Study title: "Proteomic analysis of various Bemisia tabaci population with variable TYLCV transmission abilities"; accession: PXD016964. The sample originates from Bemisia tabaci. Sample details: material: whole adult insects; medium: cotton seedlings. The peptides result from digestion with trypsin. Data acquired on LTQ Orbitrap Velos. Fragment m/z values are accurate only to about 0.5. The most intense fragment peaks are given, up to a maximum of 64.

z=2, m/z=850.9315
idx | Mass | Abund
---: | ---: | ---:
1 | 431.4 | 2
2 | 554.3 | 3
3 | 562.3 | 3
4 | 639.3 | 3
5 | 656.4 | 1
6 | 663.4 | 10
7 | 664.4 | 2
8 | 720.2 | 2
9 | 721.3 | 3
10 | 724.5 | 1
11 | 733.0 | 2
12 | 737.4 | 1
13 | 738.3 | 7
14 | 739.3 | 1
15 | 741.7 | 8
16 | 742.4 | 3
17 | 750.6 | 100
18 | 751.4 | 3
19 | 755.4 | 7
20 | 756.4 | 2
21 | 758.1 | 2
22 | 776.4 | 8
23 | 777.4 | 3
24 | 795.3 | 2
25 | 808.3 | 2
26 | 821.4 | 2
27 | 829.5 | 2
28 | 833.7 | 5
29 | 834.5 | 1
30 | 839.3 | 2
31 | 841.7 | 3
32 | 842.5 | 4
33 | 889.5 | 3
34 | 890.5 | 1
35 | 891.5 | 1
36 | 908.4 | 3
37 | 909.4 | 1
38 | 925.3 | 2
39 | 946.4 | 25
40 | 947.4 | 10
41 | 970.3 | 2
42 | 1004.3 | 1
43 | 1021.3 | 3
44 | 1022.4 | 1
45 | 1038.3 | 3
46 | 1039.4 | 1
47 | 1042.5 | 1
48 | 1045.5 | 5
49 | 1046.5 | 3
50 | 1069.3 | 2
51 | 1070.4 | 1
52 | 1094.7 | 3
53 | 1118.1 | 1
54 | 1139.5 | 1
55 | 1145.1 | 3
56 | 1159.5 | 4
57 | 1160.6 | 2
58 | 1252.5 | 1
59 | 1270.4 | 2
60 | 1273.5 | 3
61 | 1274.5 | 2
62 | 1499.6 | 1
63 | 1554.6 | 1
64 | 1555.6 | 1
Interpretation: SNPENNVGLLTMANVK (confident)
Modifications: none; Chemical formula: C71H121N21O25S; Calculated mass: 1699.8563 Da; Intensity explained: 77%; Backbone bonds with an ion: 9 of 15; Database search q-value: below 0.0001; Protein: 26S proteasome non-ATPase regulatory subunit 4 (BEMITA_LOCUS1728, A0A9P0A1M1); Organism: Bemisia tabaci; Neutral mass: 1699.848 Da; Order not shown by the fragments: S1-N2, P3-E4, M12-K16
Explained peaks: 562.3 y(5) | 663.4 y(6) | 776.4 y(7) | 889.5 y(8) | 946.4 y(9) | 1045.5 y(10) | 1159.5 y(11) | 1273.5 y(12) | 750.6 y(14)++ | 755.4 b(7) | 1038.3 b(10) | 639.3 b(6)-NH3 | 738.3 b(7)-NH3 | 908.4 b(9)-NH3 | 1021.3 b(10)-NH3 | 741.7 y(14)-H2O++ or y(14)-NH3++ | 664.4 y(6) iso1 | 739.3 b(7)-NH3 iso1 | 756.4 b(7) iso1 | 777.4 y(7) iso1 | 890.5 y(8) iso1 | 909.4 b(9)-NH3 iso1 | 947.4 y(9) iso1 | 1022.4 b(10)-NH3 iso1 | 1039.4 b(10) iso1 | 1046.5 y(10) iso1 | 1160.6 y(11) iso1 | 1274.5 y(12) iso1